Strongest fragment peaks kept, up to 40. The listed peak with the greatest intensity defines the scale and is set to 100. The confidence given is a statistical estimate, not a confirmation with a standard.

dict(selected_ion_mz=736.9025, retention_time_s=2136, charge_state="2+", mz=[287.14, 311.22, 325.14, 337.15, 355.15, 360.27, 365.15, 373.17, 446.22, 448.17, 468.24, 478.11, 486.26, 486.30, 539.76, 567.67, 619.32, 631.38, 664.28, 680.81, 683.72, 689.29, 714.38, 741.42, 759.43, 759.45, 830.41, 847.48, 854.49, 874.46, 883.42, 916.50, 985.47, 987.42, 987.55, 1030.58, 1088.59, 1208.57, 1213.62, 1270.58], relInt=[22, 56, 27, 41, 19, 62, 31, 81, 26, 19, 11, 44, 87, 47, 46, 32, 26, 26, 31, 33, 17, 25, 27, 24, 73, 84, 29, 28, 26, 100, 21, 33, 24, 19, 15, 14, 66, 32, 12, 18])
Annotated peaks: y9 = 874.46, b5 = 486.26, y8 = 759.43, y11 = 1088.59, b7 = 714.38, y6 = 631.38, y8-H2O = 741.42, y10 = 987.55, b13 = 1213.62, b5-H2O = 468.24
Rank 1: GDVITIDGASGQVLK - high
Cleavages seen: 6 of 14
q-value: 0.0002
Order not shown by the fragments: G1-I4, G8-A9, S10-V13, L14-K15

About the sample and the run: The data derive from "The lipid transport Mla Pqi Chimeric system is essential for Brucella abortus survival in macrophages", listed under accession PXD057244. Sample from Brucella abortus. Sample conditions: material: cell lysate; extract: Strep-tag affinity pull-down of MpcA (MagStrep XT beads). Proteins were subjected to digestion with trypsin. Instrument of acquisition: timsTOF Pro.